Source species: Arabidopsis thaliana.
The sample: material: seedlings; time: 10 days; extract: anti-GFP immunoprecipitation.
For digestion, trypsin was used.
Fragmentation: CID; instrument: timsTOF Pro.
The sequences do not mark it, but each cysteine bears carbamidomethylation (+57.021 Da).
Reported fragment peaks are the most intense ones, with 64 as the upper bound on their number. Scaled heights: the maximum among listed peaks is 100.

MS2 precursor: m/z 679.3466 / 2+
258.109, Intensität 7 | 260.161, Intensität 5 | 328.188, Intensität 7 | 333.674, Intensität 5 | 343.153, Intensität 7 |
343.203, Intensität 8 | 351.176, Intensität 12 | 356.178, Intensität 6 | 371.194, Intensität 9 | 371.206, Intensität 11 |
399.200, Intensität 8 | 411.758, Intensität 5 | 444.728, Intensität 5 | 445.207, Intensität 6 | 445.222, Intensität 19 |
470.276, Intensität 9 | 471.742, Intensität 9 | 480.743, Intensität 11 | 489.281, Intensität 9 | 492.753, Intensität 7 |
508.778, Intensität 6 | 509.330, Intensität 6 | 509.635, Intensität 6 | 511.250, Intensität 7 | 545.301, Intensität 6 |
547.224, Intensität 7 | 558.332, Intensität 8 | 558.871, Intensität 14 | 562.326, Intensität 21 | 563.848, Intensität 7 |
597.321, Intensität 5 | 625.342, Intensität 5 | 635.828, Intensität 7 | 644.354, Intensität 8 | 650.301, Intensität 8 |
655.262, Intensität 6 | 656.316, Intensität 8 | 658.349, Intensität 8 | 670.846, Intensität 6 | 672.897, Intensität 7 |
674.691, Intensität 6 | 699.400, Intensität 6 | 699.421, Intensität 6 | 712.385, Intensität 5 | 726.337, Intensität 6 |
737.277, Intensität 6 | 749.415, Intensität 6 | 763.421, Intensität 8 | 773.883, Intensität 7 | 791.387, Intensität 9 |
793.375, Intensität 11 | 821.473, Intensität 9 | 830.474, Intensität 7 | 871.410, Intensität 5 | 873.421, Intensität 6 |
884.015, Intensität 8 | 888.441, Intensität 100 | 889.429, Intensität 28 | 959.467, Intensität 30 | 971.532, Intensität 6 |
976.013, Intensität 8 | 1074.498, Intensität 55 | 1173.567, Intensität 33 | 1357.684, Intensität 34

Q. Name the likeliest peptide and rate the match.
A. ALVDAPDMERIQ
Chance of being right: 99%
Other candidates: -

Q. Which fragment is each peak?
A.
260.161: y2
328.188: internal-LVD
444.728: y7^2
545.301: y4
658.349: y5-H2O
670.846: parent-NH3^2
791.387: y6
871.410: y7-NH3
888.441: y7
959.467: y8
1074.498: y9
1173.567: y10
1357.684: parent

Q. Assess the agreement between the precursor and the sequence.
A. Calculation gives m/z 679.3427, hence an error of +5.8 ppm.

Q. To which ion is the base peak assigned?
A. m/z 888.441 = y7; the last 7 residues (PDMERIQ), charge 1+.

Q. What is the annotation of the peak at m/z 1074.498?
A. Ion y9 is the peak at m/z 1074.498: the last 9 residues (DAPDMERIQ), charge 1+.

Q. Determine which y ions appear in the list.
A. y2, y4, y6, y7, y8, y9 and y10.